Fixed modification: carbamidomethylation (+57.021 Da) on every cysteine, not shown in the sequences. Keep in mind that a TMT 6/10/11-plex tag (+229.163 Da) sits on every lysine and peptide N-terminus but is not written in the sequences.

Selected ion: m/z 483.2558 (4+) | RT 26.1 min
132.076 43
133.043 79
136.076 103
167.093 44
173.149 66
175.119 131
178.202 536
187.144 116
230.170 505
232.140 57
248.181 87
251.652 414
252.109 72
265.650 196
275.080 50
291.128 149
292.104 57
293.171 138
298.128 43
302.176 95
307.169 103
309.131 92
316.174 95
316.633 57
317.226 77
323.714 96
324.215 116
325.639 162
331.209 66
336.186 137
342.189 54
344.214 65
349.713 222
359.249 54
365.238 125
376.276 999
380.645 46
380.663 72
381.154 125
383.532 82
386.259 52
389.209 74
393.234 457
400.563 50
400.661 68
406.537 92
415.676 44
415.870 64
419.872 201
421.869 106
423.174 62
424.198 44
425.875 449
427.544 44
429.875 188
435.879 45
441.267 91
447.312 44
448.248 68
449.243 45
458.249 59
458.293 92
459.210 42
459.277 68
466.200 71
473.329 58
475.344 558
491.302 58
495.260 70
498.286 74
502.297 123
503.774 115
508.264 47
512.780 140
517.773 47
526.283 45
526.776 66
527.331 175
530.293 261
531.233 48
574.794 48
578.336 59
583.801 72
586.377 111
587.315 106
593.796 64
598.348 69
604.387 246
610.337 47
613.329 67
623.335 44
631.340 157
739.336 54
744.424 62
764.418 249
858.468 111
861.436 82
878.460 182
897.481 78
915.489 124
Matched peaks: 376.276: y1 +K, 475.344: y2 +V, 604.387: y3 +E, 764.418: y4 +C, 878.460: y5 +N, 508.264: y6^2 +H, 593.796: y8^2 +NG, 393.234: b1 +Y, 530.293: b2 +H, 265.650: b2^2, 631.340: b3 +T, 316.174: b3^2, 744.424: b4 +I, 858.468: b5 +N, 915.489: b6 +G, 458.249: b6^2, 526.776: b7^2 +H, 583.801: b8^2 +N, 359.249: y1-NH3, 586.377: y3-H2O, 861.436: y5-NH3, 613.329: b3-H2O, 307.169: b3-H2O^2, 897.481: b6-H2O, 449.243: b6-H2O^2, 517.773: b7-H2O^2, 574.794: b8-H2O^2, 365.238: a1, 502.297: a2, 252.109: int(HN), 275.080: int(NC), 309.131: int(NGH), 423.174: int(NGHN), 133.043: imm. C(cam), 136.076: imm. Y, 230.170: tag ion
Peptide matches:
1. YHTINGHNCEVK (very high, 99%)
Modified residues: only the fixed ones | Mass error: +0.4 ppm | Bond coverage: 11 of 11

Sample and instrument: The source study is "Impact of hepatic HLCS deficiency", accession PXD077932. Organism(s): Mus musculus. Sample conditions: run type: fraction series; material: liver; genotype: Hlcs floxed; time: 24 h fasted; tmt mix: eGFP-injected control and iCre-injected Hlcs liver knockout; fraction: 3. Digestion was done with trypsin. The peptide ions were fragmented by HCD; the mass spectrometer was Orbitrap Fusion Lumos.